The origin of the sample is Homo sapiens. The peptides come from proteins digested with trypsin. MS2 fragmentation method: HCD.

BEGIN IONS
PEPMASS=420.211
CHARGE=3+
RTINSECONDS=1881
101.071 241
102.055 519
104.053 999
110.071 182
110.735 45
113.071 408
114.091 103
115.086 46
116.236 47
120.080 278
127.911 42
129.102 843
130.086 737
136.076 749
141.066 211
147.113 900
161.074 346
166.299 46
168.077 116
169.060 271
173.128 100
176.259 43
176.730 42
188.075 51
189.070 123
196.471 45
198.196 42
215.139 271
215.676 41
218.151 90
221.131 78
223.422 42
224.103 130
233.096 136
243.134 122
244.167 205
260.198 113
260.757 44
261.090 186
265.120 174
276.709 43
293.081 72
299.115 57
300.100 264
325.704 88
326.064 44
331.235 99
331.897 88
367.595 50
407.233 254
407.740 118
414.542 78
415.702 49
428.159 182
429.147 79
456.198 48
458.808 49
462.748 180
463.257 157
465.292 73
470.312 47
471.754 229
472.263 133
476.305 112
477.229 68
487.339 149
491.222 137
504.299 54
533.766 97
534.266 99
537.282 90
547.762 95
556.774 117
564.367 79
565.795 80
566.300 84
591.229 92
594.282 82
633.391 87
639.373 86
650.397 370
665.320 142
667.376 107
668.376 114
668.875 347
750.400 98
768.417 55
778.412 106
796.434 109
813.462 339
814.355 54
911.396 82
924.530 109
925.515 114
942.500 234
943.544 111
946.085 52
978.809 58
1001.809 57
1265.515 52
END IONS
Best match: QGMEYYRALK
Confidence: 0.99
Theoretical neutral mass: 1257.6176 Da
Share of listed intensity explained: 62%
Source protein: Acylamino-acid-releasing enzyme (APEH, P13798)
Residues: 682-691
Residues the ladder does not order: none
Fragment ions:
104.053 → immonium M
147.113 → y1+
129.102 → y1-H2O+
136.076 → immonium Y
130.086 → y1-NH3+
102.055 → immonium E
650.397 → y5+
161.074 → internal-GM-CO
813.462 → y6+
169.060 → b2-NH3+
300.100 → b3-NH3+
407.233 → y6++
101.071 → a1+
942.500 → y7+
471.754 → y7++
244.167 → y4++
261.090 → internal-ME
428.159 → b4-H2O+
462.748 → y7-H2O++
487.339 → y4+
491.222 → b8-H2O++
233.096 → internal-ME-CO
189.070 → internal-GM
556.774 → b9++
168.077 → b2-H2O+
260.198 → y2+
796.434 → y6-NH3+
331.235 → y3+
547.762 → b9-H2O++
591.229 → b5-H2O+
537.282 → y8++
325.704 → y5++
566.300 → y9++ iso1
565.795 → y9++
429.147 → b4-NH3+
414.542 → precursor-NH3+++
299.115 → b3-H2O+
456.198 → b7-NH3++
470.312 → y4-NH3+